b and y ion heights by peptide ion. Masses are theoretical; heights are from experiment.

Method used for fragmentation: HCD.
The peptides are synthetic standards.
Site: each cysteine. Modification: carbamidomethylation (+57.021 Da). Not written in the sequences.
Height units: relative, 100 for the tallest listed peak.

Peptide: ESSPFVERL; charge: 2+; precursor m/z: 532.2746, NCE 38
m/z=132.102 I=2 id=y1
m/z=217.082 I=5 id=b2
m/z=288.203 I=18 id=y2
m/z=332.195 I=1 id=y5(2+)
m/z=380.721 I=32 id=y6(2+)
m/z=417.246 I=37 id=y3
m/z=424.237 I=1 id=y7(2+)
m/z=516.314 I=84 id=y4
m/z=663.382 I=100 id=y5
m/z=760.435 I=75 id=y6
m/z=847.467 I=19 id=y7
m/z=934.499 I=6 id=y8

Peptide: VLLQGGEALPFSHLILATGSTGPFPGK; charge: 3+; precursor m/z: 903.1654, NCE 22
m/z=147.113 I=8 id=y1
m/z=204.134 I=4 id=y2
m/z=213.160 I=73 id=b2
m/z=301.187 I=61 id=y3
m/z=326.244 I=35 id=b3
m/z=454.302 I=39 id=b4
m/z=511.324 I=17 id=b5
m/z=545.308 I=5 id=y5
m/z=566.803 I=7 id=y12(2+)
m/z=568.345 I=6 id=b6
m/z=602.330 I=17 id=y6
m/z=675.364 I=5 id=b13(2+)
m/z=697.388 I=16 id=b7
m/z=703.377 I=13 id=y7
m/z=731.906 I=27 id=b14(2+)
m/z=768.425 I=18 id=b8
m/z=788.448 I=54 id=b15(2+)
m/z=790.409 I=25 id=y8
m/z=844.990 I=37 id=b16(2+)
m/z=847.431 I=52 id=y9
m/z=880.509 I=23 id=b17(2+)
m/z=881.509 I=44 id=b9
m/z=913.994 I=92 id=y18(2+)
m/z=931.033 I=26 id=b18(2+)
m/z=948.479 I=35 id=y10
m/z=959.543 I=8 id=b19(2+)
m/z=970.536 I=24 id=y19(2+)
m/z=1006.054 I=30 id=y20(2+)
m/z=1019.516 I=42 id=y11
m/z=1070.575 I=15 id=y21(2+)
m/z=1099.086 I=32 id=y22(2+)
m/z=1127.597 I=100 id=y23(2+)
m/z=1132.600 I=45 id=y12
m/z=1191.626 I=59 id=y24(2+)
m/z=1204.155 I=25 id=b24(2+)
m/z=1245.684 I=15 id=y13
m/z=1248.168 I=36 id=y25(2+)

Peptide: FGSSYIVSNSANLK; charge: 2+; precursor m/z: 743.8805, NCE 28
m/z=147.113 I=18 id=y1
m/z=205.097 I=15 id=b2
m/z=260.197 I=5 id=y2
m/z=292.129 I=10 id=b3
m/z=374.240 I=8 id=y3
m/z=445.277 I=7 id=y4
m/z=532.309 I=11 id=y5
m/z=542.225 I=15 id=b5
m/z=554.803 I=7 id=y10(2+)
m/z=598.320 I=4 id=y11(2+)
m/z=646.352 I=17 id=y6
m/z=655.309 I=9 id=b6
m/z=733.384 I=66 id=y7
m/z=754.377 I=6 id=b7
m/z=832.452 I=100 id=y8
m/z=945.536 I=64 id=y9
m/z=1108.600 I=19 id=y10
m/z=1195.632 I=12 id=y11

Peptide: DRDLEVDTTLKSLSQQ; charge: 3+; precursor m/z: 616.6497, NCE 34
m/z=147.076 I=100 id=y1
m/z=272.135 I=5 id=b2
m/z=275.135 I=6 id=y2
m/z=315.148 I=3 id=b5(2+)
m/z=362.167 I=7 id=y3
m/z=364.682 I=2 id=b6(2+)
m/z=387.162 I=10 id=b3
m/z=472.720 I=5 id=b8(2+)
m/z=475.251 I=2 id=y4
m/z=500.246 I=23 id=b4
m/z=562.283 I=3 id=y5
m/z=629.289 I=92 id=b5
m/z=643.833 I=2 id=b11(2+)
m/z=687.349 I=15 id=b12(2+)
m/z=690.378 I=17 id=y6
m/z=728.357 I=36 id=b6
m/z=743.891 I=4 id=b13(2+)
m/z=787.407 I=6 id=b14(2+)
m/z=803.462 I=10 id=y7
m/z=843.384 I=54 id=b7
m/z=851.436 I=3 id=b15(2+)
m/z=904.510 I=5 id=y8
m/z=944.432 I=11 id=b8
m/z=1005.557 I=3 id=y9
m/z=1045.480 I=19 id=b9
m/z=1120.584 I=1 id=y10
m/z=1158.564 I=33 id=b10
m/z=1286.659 I=3 id=b11
m/z=1373.691 I=1 id=b12

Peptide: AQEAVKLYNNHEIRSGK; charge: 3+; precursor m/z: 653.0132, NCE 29
m/z=147.113 I=5 id=y1
m/z=200.103 I=49 id=b2
m/z=204.134 I=2 id=y2
m/z=291.166 I=3 id=y3
m/z=329.146 I=19 id=b3
m/z=400.183 I=11 id=b4
m/z=413.730 I=8 id=y7(2+)
m/z=447.267 I=6 id=y4
m/z=470.752 I=4 id=y8(2+)
m/z=499.251 I=4 id=b5
m/z=527.773 I=3 id=y9(2+)
m/z=560.352 I=14 id=y5
m/z=609.305 I=9 id=y10(2+)
m/z=634.823 I=6 id=b11(2+)
m/z=665.847 I=26 id=y11(2+)
m/z=689.394 I=18 id=y6
m/z=699.344 I=7 id=b12(2+)
m/z=729.894 I=45 id=y12(2+)
m/z=740.430 I=3 id=b7
m/z=779.428 I=32 id=y13(2+)
m/z=814.947 I=42 id=y14(2+)
m/z=826.453 I=6 id=y7
m/z=879.468 I=100 id=y15(2+)
m/z=940.496 I=6 id=y8
m/z=1054.539 I=4 id=y9
m/z=1131.579 I=3 id=b10
m/z=1217.602 I=7 id=y10
m/z=1330.686 I=5 id=y11

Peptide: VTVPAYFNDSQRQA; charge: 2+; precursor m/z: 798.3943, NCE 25
m/z=201.123 I=5 id=b2
m/z=218.114 I=1 id=y2
m/z=300.192 I=1 id=b3
m/z=374.215 I=2 id=y3
m/z=397.245 I=1 id=b4
m/z=468.282 I=1 id=b5
m/z=502.273 I=1 id=y4
m/z=564.757 I=1 id=y9(2+)
m/z=589.305 I=3 id=y5
m/z=600.276 I=1 id=y10(2+)
m/z=631.345 I=1 id=b6
m/z=648.802 I=100 id=y11(2+)
m/z=698.336 I=16 id=y12(2+)
m/z=704.332 I=2 id=y6
m/z=753.870 I=1 id=b13(2+)
m/z=818.375 I=6 id=y7
m/z=965.444 I=9 id=y8
m/z=1128.507 I=7 id=y9
m/z=1199.544 I=3 id=y10
m/z=1296.597 I=24 id=y11
m/z=1378.675 I=1 id=b12
m/z=1395.665 I=1 id=y12

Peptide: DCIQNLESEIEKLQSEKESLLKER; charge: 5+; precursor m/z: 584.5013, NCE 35
m/z=175.119 I=26 id=y1
m/z=249.157 I=2 id=y6(3+)
m/z=273.174 I=3 id=y4(2+)
m/z=276.065 I=96 id=b2
m/z=304.162 I=9 id=y2
m/z=329.716 I=1 id=y5(2+)
m/z=373.232 I=10 id=y6(2+)
m/z=389.149 I=27 id=b3
m/z=432.257 I=19 id=y3
m/z=437.753 I=5 id=y7(2+)
m/z=487.275 I=4 id=y12(3+)
m/z=501.801 I=16 id=y8(2+)
m/z=517.208 I=18 id=b4
m/z=529.974 I=14 id=y13(3+)
m/z=545.341 I=19 id=y4
m/z=566.322 I=4 id=y9(2+)
m/z=572.988 I=15 id=y14(3+)
m/z=609.838 I=20 id=y10(2+)
m/z=610.683 I=41 id=y15(3+)
m/z=631.250 I=37 id=b5
m/z=653.697 I=16 id=y16(3+)
m/z=658.425 I=8 id=y5
m/z=673.867 I=14 id=y11(2+)
m/z=682.707 I=100 id=y17(3+)
m/z=725.722 I=33 id=y18(3+)
m/z=730.409 I=24 id=y12(2+)
m/z=744.334 I=15 id=b6
m/z=745.457 I=20 id=y6
m/z=763.416 I=10 id=y19(3+)
m/z=794.457 I=22 id=y13(2+)
m/z=801.431 I=5 id=y20(3+)
m/z=858.978 I=27 id=y14(2+)
m/z=874.499 I=15 id=y7
m/z=915.520 I=15 id=y15(2+)
m/z=980.042 I=4 id=y16(2+)
m/z=1002.594 I=5 id=y8
m/z=1023.557 I=7 id=y17(2+)
m/z=1088.079 I=5 id=y18(2+)
m/z=1218.669 I=3 id=y10

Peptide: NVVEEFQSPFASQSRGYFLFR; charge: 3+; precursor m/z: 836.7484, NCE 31
m/z=175.119 I=19 id=y1
m/z=214.119 I=100 id=b2
m/z=313.187 I=48 id=b3
m/z=442.230 I=10 id=b4
m/z=571.272 I=7 id=b5
m/z=587.312 I=3 id=y9(2+)
m/z=630.828 I=6 id=y10(2+)
m/z=666.346 I=4 id=y11(2+)
m/z=788.407 I=38 id=y13(2+)
m/z=802.425 I=8 id=y6
m/z=831.923 I=44 id=y14(2+)
m/z=895.952 I=38 id=y15(2+)
m/z=969.487 I=37 id=y16(2+)
m/z=1034.008 I=29 id=y17(2+)
m/z=1098.529 I=43 id=y18(2+)

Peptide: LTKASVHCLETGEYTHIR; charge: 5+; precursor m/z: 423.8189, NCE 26
m/z=175.119 I=22 id=y1
m/z=213.135 I=16 id=y3(2+)
m/z=215.139 I=19 id=b2
m/z=251.155 I=2 id=b5(2+)
m/z=263.658 I=17 id=y4(2+)
m/z=288.203 I=32 id=y2
m/z=292.484 I=1 id=y7(3+)
m/z=299.825 I=6 id=b8(3+)
m/z=326.166 I=10 id=y8(3+)
m/z=343.234 I=2 id=b3
m/z=345.190 I=51 id=y5(2+)
m/z=369.219 I=13 id=b7(2+)
m/z=380.534 I=7 id=b10(3+)
m/z=409.711 I=16 id=y6(2+)
m/z=414.217 I=3 id=b11(3+)
m/z=414.271 I=1 id=b4
m/z=425.262 I=60 id=y3
m/z=438.222 I=100 id=y7(2+)
m/z=449.234 I=70 id=b8(2+)
m/z=460.219 I=1 id=y11(3+)
m/z=476.238 I=5 id=b13(3+)
m/z=488.746 I=75 id=y8(2+)
m/z=505.776 I=43 id=b9(2+)
m/z=505.905 I=4 id=y12(3+)
m/z=526.310 I=72 id=y4
m/z=538.928 I=1 id=y13(3+)
m/z=553.267 I=5 id=y9(2+)
m/z=564.275 I=1 id=b15(3+)
m/z=567.939 I=2 id=y14(3+)
m/z=570.298 I=29 id=b10(2+)
m/z=591.618 I=18 id=y15(3+)
m/z=600.372 I=3 id=b6
m/z=609.809 I=3 id=y10(2+)
m/z=620.821 I=1 id=b11(2+)
m/z=634.316 I=4 id=y16(3+)
m/z=689.373 I=57 id=y5
m/z=689.825 I=1 id=y11(2+)
m/z=737.430 I=10 id=b7
m/z=818.416 I=11 id=y6
m/z=875.437 I=12 id=y7
m/z=897.461 I=6 id=b8
m/z=976.485 I=1 id=y8

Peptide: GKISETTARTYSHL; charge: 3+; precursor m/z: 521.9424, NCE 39
m/z=132.102 I=7 id=y1
m/z=186.124 I=100 id=b2
m/z=269.161 I=44 id=y2
m/z=299.208 I=24 id=b3
m/z=356.193 I=12 id=y3
m/z=359.193 I=2 id=b7(2+)
m/z=386.240 I=2 id=b4
m/z=424.225 I=1 id=y7(2+)
m/z=474.749 I=2 id=y8(2+)
m/z=519.256 I=3 id=y4
m/z=525.272 I=10 id=y9(2+)
m/z=589.794 I=6 id=y10(2+)
m/z=620.304 I=5 id=y5
m/z=633.310 I=33 id=y11(2+)
m/z=648.333 I=2 id=b12(2+)
m/z=689.852 I=8 id=y12(2+)
m/z=776.405 I=4 id=y6
m/z=847.442 I=7 id=y7
m/z=948.490 I=12 id=y8
m/z=1049.537 I=20 id=y9
m/z=1178.580 I=9 id=y10
m/z=1265.612 I=17 id=y11